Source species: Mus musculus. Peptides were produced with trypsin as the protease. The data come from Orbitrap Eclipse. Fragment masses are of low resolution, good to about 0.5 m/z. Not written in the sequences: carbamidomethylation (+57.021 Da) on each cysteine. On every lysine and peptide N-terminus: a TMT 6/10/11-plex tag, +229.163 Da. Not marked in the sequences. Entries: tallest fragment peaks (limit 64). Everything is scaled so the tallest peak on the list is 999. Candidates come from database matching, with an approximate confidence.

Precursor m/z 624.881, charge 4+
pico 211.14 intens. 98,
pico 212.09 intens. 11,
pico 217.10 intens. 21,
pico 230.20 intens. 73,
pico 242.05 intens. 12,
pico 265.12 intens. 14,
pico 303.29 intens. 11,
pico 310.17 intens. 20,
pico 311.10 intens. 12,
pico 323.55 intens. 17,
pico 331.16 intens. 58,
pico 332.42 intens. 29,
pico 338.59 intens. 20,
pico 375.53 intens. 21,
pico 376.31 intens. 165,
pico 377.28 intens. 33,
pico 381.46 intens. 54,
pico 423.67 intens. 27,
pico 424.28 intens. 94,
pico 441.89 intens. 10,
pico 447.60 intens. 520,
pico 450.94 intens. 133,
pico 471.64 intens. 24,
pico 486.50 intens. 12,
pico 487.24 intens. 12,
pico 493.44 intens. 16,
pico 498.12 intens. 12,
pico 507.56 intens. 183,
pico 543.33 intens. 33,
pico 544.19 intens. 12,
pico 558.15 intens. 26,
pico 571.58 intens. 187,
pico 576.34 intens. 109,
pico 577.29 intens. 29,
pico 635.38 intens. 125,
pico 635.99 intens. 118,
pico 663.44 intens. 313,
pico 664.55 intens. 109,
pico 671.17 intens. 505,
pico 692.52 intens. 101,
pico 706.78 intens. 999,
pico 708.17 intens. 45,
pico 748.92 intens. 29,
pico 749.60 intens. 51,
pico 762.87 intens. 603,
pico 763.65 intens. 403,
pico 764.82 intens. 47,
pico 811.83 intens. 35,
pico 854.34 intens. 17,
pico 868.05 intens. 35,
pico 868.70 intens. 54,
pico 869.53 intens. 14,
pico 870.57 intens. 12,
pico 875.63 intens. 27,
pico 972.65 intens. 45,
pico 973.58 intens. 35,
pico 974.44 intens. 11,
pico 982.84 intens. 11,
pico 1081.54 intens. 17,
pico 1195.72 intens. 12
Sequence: TPDKLQQAALPIVSEAK
Probability: 0.99
Modifications: only the fixed ones | Formula: C104[13C]12H197N24[15N]3O32 | Share of listed intensity explained: 73% | Bond coverage: 14 of 16 | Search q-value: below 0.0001 | Source protein: Chymotrypsinogen B (Ctrb1, Q9CR35) | Residues: 169-185 | Taxon: Mus musculus | Measured neutral mass: 2495.495 Da | Order taken from the database: P2-K4
Matched peaks: 376.31 is y1, 447.60 is y2, 576.34 is y3, 663.44 is y4, 332.42 is y4²⁺, 875.63 is y6, 972.65 is y7, 331.16 is b1, 450.94 is b4²⁺, 507.56 is b5²⁺, 571.58 is b6²⁺, 635.38 is b7²⁺, 671.17 is b8²⁺, 706.78 is b9²⁺, 762.87 is b10²⁺, 811.83 is b11²⁺, 868.05 is b12²⁺, 377.28 is y1 13C, 577.29 is y3 13C, 664.55 is y4 13C, 973.58 is y7 13C